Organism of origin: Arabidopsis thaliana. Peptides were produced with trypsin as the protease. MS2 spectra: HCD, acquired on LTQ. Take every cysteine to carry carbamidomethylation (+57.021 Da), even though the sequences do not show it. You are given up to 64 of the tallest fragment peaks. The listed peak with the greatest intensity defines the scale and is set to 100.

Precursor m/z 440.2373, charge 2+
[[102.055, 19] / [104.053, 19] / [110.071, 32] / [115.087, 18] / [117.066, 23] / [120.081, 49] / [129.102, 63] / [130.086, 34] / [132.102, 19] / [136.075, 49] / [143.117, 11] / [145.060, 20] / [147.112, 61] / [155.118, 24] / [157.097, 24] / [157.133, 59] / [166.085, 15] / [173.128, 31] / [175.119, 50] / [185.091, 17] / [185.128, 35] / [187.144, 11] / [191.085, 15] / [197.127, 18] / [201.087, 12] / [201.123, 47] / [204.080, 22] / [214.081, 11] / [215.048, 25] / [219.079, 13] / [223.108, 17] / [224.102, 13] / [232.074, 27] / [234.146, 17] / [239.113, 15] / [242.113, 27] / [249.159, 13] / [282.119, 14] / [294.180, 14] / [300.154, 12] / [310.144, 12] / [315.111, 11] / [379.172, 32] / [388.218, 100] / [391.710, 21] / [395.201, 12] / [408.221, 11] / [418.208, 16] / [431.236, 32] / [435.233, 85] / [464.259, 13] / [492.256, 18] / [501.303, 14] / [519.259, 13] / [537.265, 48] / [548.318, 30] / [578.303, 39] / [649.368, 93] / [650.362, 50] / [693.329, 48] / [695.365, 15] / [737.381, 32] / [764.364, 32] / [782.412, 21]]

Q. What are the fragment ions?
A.
388.218,y4
129.102,y1-H2O
147.112,y1
130.086,y1-NH3
431.236,precursor-H2O++
110.071,imm(H)
379.172,b4
242.113,b3
157.097,a2
391.710,y8++
782.412,y8
492.256,b5
185.091,b2
234.146,y2
282.119,internal-SGH
501.303,y5
464.259,a5
224.102,b3-H2O
395.201,internal-SGHI

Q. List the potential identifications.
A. PSGHIPGSK
How sure: 0.99
Not ruled out: none found

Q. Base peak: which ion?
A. You are looking at y4 at m/z 388.218, which corresponds to the last 4 residues (PGSK), charge 1+.

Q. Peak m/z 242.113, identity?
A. The ion b3 accounts for m/z 242.113: the first 3 residues (PSG), charge 1+.

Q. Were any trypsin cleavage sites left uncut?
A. None were missed.

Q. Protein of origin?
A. Thiosulfate/3-mercaptopyruvate sulfurtransferase 2 (STR2, Q24JL3), residues 251 to 259 (shared; other genes: 4).